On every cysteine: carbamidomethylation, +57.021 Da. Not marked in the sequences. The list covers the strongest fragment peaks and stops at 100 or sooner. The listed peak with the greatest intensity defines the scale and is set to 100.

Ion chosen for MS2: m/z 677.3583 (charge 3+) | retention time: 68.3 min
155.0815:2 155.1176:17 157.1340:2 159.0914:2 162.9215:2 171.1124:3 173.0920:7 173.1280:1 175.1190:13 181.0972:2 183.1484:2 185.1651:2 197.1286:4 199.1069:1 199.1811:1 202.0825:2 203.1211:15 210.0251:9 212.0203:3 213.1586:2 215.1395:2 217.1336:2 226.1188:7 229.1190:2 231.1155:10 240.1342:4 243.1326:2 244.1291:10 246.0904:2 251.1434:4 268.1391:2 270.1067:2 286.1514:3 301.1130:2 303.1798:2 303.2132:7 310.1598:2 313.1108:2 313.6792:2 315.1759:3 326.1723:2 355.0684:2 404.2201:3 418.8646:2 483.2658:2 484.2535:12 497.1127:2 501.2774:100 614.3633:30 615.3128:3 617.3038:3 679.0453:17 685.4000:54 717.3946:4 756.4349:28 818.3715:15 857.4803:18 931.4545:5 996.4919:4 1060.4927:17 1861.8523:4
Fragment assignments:
mz,ion
501.2774,y4
685.4000,y6
614.3633,y5
756.4349,y7
857.4803,y8
1060.4927,b9
203.1211,a2
818.3715,b7
175.1190,y1
484.2535,y4-NH3
231.1155,b2
244.1291,int TAA
226.1188,int TAA-H2O
173.0920,int TA
931.4545,b8
197.1286,int LT-H2O
251.1434,y4++
286.1514,y2-NH3
404.2201,y3
171.1124,int PT-CO
483.2658,y4-H2O
215.1395,int LT
155.0815,int TA-H2O
243.1326,int EI
181.0972,int PT-H2O
246.0904,int MN
303.1798,y2
202.0825,int NS
199.1069,int PT
Proposed peptides:
1. VMNSEKEIELTAALPTQR (near certain, 99%)
PTMs: none | Chemical formula: C86H148N24O30S | Calculated monoisotopic mass: 2029.0514 Da | Mass error: +0.8 ppm | Matched intensity: 77% | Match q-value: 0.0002 | Neutral mass: 2029.053 Da | Stretches of unproven order: V1-M2, N3-E7

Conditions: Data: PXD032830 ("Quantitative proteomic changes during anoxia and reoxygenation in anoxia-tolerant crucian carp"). Tissue lysis, acetone precipitation, reduction and alkylation, trypsin digestion, ZipTip C18 cleanup; nano-LC on a 50 cm PepMap C18 column with a Q Exactive, data-dependent top-10 HCD, label-free quantification. Recorded for this sample: organism: Carassius carassius. Proteins were proteolysed with trypsin. Measured on Q Exactive.